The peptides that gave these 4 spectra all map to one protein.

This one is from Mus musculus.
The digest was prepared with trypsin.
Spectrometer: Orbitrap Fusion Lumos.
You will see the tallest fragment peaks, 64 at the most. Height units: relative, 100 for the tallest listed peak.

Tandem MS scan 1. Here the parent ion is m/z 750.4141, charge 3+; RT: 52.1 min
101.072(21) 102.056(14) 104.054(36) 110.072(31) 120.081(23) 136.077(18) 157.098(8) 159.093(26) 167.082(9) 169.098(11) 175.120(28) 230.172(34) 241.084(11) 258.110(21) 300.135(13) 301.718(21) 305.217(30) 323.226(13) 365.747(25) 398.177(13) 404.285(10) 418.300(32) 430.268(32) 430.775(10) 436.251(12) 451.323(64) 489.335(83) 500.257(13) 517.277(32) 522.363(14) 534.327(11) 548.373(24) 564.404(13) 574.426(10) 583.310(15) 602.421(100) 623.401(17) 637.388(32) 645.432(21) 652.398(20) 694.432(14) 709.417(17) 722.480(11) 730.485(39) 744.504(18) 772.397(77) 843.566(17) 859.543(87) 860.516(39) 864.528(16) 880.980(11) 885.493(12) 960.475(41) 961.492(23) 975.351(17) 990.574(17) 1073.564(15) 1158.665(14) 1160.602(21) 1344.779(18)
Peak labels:
m/z 175.120: y1 +R
m/z 517.277: y5
m/z 772.397: y8 +PSA
m/z 960.475: y10 +TS
m/z 1073.564: y11 +L
m/z 1160.602: y12 +S
m/z 418.300: b1 +[+304.2071]-L
m/z 489.335: b2 +A
m/z 602.421: b3 +I
m/z 730.485: b4 +Q
m/z 990.574: b6 +EM
m/z 500.257: y5-NH3
m/z 1158.665: b8-H2O
m/z 574.426: a3
m/z 101.072: imm(Q)
m/z 102.056: imm(E)
m/z 104.054: imm(M)
m/z 305.217: whole tag
Candidate peptides:
* [+304.2071]-LAIQEMVSLTSPSAPASSR - 99%

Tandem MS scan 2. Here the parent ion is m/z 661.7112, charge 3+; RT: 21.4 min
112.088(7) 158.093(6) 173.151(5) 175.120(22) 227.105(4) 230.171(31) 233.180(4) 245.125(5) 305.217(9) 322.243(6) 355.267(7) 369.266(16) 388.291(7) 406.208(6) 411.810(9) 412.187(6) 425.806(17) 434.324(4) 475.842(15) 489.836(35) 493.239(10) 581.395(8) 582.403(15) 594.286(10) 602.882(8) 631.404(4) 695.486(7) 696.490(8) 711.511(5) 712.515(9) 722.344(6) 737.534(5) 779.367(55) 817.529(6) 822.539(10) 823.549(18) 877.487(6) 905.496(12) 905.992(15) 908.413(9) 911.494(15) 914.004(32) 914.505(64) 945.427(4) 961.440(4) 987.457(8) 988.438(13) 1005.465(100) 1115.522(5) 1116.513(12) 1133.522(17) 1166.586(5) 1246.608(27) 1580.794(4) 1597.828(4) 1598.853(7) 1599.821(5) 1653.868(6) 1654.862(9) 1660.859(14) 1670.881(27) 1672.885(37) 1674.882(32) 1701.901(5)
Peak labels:
m/z 175.120: y1 +R
m/z 406.208: y4 +GSS
m/z 493.239: y5 +S
m/z 594.286: y6 +T
m/z 722.344: y7 +Q
m/z 779.367: y8 +G
m/z 908.413: y9 +E
m/z 1005.465: y10 +P
m/z 1133.522: y11 +Q
m/z 1246.608: y12 +L
m/z 369.266: b1^2 +[+304.2071]-K[+304.2071]
m/z 425.806: b2^2 +L
m/z 489.836: b3^2 +Q
m/z 602.882: b5^2 +PE
m/z 158.093: y1-NH3
m/z 245.125: y2-NH3
m/z 987.457: y10-H2O
m/z 988.438: y10-NH3
m/z 1115.522: y11-H2O
m/z 227.105: int(PE)
m/z 412.187: int(QPEG)
m/z 112.088: imm(R-NH3)
m/z 305.217: whole tag
Candidate peptides:
* [+304.2071]-K[+304.2071]LQPEGQTSGSSR - 99%

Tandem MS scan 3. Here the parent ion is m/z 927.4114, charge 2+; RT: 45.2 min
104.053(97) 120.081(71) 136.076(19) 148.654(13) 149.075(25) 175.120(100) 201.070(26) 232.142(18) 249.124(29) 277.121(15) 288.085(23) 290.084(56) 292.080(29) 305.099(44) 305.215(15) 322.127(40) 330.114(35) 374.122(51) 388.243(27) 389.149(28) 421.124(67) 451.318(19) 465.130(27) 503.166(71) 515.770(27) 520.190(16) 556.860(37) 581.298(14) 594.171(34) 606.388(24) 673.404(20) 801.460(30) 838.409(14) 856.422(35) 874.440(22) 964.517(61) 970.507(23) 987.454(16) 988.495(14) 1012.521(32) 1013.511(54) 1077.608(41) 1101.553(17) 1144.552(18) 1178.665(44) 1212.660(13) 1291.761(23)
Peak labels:
m/z 175.120: y1 +R
m/z 388.243: y3 +GR
m/z 515.770: y9^2
m/z 581.298: y10^2 +M
m/z 305.099: b2 +[+42.0106]-MM
m/z 465.130: b3 +C[+57.0215]
m/z 594.171: b4 +E
m/z 1012.521: y9-H2O
m/z 1013.511: y9-NH3
m/z 1144.552: y10-NH3
m/z 389.149: int(C[+57.0215]EV)
m/z 421.124: int(MC[+57.0215]E)
m/z 520.190: int(MC[+57.0215]EV)
m/z 104.053: imm(M)
Candidate peptides:
* [+42.0106]-MMC[+57.0215]EVMPTISEDGRR - 99%

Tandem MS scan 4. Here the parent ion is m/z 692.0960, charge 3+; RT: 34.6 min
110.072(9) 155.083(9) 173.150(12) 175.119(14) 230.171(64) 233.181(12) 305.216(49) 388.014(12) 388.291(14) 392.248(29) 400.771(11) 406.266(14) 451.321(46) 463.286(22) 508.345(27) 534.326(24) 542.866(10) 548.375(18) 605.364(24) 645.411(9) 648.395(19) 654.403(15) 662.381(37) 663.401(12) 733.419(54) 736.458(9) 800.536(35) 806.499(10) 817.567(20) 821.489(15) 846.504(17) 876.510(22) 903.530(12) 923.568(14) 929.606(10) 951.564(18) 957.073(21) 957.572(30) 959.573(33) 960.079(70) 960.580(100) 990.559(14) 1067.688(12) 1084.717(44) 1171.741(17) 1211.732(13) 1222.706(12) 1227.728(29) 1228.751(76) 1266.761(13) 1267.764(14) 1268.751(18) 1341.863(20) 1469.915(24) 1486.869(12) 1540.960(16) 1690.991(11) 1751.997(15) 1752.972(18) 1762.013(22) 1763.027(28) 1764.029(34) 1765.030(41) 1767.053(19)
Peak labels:
m/z 451.321: y1 +K[+304.2071]
m/z 817.567: y4 +PLR
m/z 1084.717: y7 +PGL
m/z 542.866: y7^2
m/z 1171.741: y8 +S
m/z 1341.863: y10 +LG
m/z 1469.915: y12 +GA
m/z 1540.960: y13 +A
m/z 806.499: y14^2 +A
m/z 392.248: b1 +[+304.2071]-S
m/z 463.286: b2 +A
m/z 534.326: b3 +A
m/z 605.364: b4 +A
m/z 662.381: b5 +G
m/z 733.419: b6 +A
m/z 846.504: b7 +L
m/z 903.530: b8 +G
m/z 990.559: b9 +S
m/z 800.536: y4-NH3
m/z 400.771: y4-NH3^2
m/z 1067.688: y7-NH3
m/z 1211.732: y9-NH3
m/z 305.216: whole tag
Candidate peptides:
* [+304.2071]-SAAAGALGSPGLPLRK[+304.2071] - 99%

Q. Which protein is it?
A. Liprin-alpha-3 (Ppfia3, P60469).

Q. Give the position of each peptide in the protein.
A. MMCEVMPTISEDGRR (1-15), LAIQEMVSLTSPSAPASSR (896-914), SAAAGALGSPGLPLRK (1156-1171), KLQPEGQTSGSSR (1171-1183).

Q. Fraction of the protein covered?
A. The peptides cover 62 of the 1194 residues, i.e. 5%.